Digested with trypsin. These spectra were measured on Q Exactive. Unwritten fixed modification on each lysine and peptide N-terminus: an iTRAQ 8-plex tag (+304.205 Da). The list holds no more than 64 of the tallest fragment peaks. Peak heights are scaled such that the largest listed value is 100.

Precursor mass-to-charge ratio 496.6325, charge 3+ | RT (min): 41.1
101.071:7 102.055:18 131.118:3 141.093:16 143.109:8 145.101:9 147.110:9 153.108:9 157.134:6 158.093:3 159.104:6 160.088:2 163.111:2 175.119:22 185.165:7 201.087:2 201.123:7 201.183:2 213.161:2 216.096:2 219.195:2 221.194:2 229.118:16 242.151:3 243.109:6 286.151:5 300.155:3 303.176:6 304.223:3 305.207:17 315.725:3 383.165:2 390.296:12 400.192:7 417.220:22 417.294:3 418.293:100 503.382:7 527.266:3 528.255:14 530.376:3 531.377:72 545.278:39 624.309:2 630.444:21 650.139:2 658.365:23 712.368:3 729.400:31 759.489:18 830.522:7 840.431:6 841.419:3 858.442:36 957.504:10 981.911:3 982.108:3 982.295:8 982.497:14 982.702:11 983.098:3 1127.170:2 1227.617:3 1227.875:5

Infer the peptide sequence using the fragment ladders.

For precursor m/z 496.6325 and charge 3+: neutral mass 1486.876 Da.

y series, C-terminal residue first, counted from water plus a proton (19.018):
y1 175.119: +156.101 = R
y2 303.176: +128.057 = Q
y3 417.220: +114.044 = N
y4 545.278: +128.058 = Q
y5 658.365: +113.087 = L/I
y6 729.400: +71.035 = A
y7 858.442: +129.042 = E
y8 957.504: +99.062 = V
Delta mass, final y ion to intact peptide (MH+): 530.38 = perhaps L/I + L/I, after taking off the terminal +304.21

Reading from the N-terminal end, the b series starts at a proton (1.007):
b1 418.293: +417.286 = L/I with the terminal +304.21
b2 531.377: +113.084 = L/I
b3 630.444: +99.067 = V
b4 759.489: +129.045 = E
b5 830.522: +71.033 = A

We match the spectrum to IIVEALQNQR, calculated mass 1486.877 Da. The steps do not tell L from I, so the letters chosen there are not shown by the ladders.

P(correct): 0.99
Annotated peaks: [(418.293, "b1"), (531.377, "b2"), (545.278, "y4"), (858.442, "y7"), (729.400, "y6"), (658.365, "y5"), (175.119, "y1"), (417.220, "y3"), (630.444, "b3"), (102.055, "Imm-E"), (759.489, "b4"), (229.118, "internal VE"), (528.255, "y4-NH3"), (390.296, "a1"), (957.504, "y8"), (830.522, "b5"), (503.382, "a2"), (185.165, "internal IV-CO"), (400.192, "y3-NH3"), (201.123, "internal VE-CO"), (101.071, "Imm-Q"), (303.176, "y2"), (243.109, "internal QN"), (840.431, "y7-H2O"), (286.151, "y2-NH3"), (242.151, "internal LQ"), (300.155, "internal VEA"), (841.419, "y7-NH3"), (158.093, "y1-NH3"), (527.266, "y4-H2O"), (712.368, "y6-NH3"), (201.087, "internal EA"), (213.161, "internal IV")]